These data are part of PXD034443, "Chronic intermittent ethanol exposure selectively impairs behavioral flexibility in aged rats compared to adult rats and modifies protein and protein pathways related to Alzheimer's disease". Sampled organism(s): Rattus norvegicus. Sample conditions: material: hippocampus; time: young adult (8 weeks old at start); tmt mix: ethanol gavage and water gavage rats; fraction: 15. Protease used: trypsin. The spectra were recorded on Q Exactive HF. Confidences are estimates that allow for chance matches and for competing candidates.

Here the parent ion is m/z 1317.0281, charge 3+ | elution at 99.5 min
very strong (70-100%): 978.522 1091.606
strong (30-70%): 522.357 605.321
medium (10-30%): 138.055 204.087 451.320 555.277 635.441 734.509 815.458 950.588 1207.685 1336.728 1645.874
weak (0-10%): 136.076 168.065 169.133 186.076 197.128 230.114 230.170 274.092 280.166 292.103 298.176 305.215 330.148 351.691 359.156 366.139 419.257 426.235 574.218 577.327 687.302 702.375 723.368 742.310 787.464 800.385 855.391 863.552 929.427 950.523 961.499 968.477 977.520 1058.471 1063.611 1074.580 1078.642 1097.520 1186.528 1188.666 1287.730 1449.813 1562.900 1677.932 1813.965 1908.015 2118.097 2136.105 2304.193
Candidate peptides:
* [+304.2071]-NGEPLYIPVTQEPAPMTEDLLEEQSEVLAK[+304.2071]: 99%
Chemical formula: C163[13C]14H284N36[15N]4O58S | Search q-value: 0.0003 | Neutral mass: 3948.062 Da
Fragment annotation:
y1 451.320
y2 522.357
y3 635.441
y4 734.509
y5 863.552
y6 950.588
y7 1078.642
y8 1207.685
y9 1336.728
y10 1449.813
y11 1562.900
y12 1677.932
y14 1908.015
y16 2136.105
y18 2304.193
b1 419.257
b3 605.321
b4 702.375
b5 815.458
b6 978.522
b7 1091.606
b8 1188.666
b9 1287.730
b12 1645.874
b14 1813.965
y16-H2O 2118.097
b6-NH3 961.499
b7-NH3 1074.580
a3 577.327
a5 787.464
a6 950.523
a7 1063.611
PV-CO internal 169.133
PV internal 197.128
TQ internal 230.114
PVT-H2O internal 280.166
PVT internal 298.176
PMT internal 330.148
TQE internal 359.156
PVTQ internal 426.235
PVTQE internal 555.277
PMTED internal 574.218
PMTEDL internal 687.302
immonium Y 136.076
tag ion 305.215